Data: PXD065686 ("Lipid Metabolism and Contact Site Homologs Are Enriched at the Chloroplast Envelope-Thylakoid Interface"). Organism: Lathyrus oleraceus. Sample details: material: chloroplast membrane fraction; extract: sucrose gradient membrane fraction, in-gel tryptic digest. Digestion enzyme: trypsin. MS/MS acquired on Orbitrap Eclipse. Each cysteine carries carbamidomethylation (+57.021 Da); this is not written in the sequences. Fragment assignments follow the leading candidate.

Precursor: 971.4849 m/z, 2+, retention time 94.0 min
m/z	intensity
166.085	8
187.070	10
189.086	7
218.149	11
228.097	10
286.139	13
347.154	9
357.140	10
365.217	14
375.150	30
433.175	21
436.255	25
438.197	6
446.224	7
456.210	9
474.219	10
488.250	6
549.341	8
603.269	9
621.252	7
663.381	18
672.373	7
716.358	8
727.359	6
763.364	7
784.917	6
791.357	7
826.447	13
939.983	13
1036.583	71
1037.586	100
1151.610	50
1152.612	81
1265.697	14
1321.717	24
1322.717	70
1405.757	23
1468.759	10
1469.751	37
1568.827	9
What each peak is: [(218.15, "y2 +AK"), (365.22, "y3 +F"), (436.26, "y4 +A"), (549.34, "y5 +I"), (663.38, "y6 +N"), (826.45, "y7 +Y"), (1036.58, "y9 +PL"), (1151.61, "y10 +D"), (1321.72, "y12 +GI"), (1468.76, "y13 +M[+15.9949]"), (189.09, "b2 +ST"), (375.15, "b4 +GE"), (474.22, "b5 +V"), (621.25, "b6 +M[+15.9949]"), (791.36, "b8 +GI"), (228.10, "b3-H2O"), (357.14, "b4-H2O"), (456.21, "b5-H2O"), (727.36, "b8-CH4SO"), (347.15, "a4"), (446.22, "a5"), (763.36, "a8"), (187.07, "internal GE"), (286.14, "internal GEV"), (433.18, "internal GEVM[+15.9949]"), (488.25, "internal PLYN"), (672.37, "internal PLYNIA")]
Putative IDs:
#1 STGEVM[+15.9949]GIDPLYNIAFAK (confidence 99%)
Modified residues: oxidation on M6
Molecular formula: C87H136N20O28S
Theoretical neutral mass: 1940.9554 Da
Precursor mass error: -0.1 ppm
Bond coverage: 12 of 17
Protein match: Carbamoyl phosphate synthase arginine-specific large chain, chloroplastic (KIW84_057661, A0A9D5AP59)
Stretches of unproven order: S1-T2, G3-E4, G7-I8, P10-L11, A17-K18